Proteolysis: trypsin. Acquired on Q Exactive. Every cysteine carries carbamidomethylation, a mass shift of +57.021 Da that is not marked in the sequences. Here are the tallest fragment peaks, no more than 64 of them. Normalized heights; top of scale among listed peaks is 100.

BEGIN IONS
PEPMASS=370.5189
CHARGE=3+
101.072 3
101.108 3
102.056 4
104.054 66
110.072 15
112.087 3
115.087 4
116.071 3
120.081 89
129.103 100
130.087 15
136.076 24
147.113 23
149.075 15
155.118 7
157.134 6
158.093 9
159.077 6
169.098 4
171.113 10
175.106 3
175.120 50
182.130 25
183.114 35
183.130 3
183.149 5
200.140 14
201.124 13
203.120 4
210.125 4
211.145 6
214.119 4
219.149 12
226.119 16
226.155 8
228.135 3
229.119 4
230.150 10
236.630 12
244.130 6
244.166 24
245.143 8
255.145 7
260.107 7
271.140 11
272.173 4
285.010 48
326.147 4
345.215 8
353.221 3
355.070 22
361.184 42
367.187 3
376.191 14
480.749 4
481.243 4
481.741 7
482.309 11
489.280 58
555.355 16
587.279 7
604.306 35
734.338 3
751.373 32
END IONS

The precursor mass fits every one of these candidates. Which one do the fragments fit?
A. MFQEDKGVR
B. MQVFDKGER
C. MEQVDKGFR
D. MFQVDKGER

B
The b and y ion matches total 1 for A, 8 for B, 1 for C and 5 for D.

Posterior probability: 99%
Fragment annotation: 101.072 imm Q, 101.108 imm K, 102.056 imm E, 104.054 imm M, 112.087 imm R-NH3, 120.081 imm F, 158.093 y1-NH3, 175.120 y1, 200.140 internal-QV-CO, 228.135 internal-QV, 236.630 y4-NH3++, 244.130 internal-DK, 245.143 y4++, 260.107 b2, 361.184 y3, 367.187 y6-H2O++, 376.191 y6++, 480.749 y8-H2O++, 481.243 y8-NH3++, 489.280 y4, 587.279 y5-NH3, 604.306 y5, 751.373 y6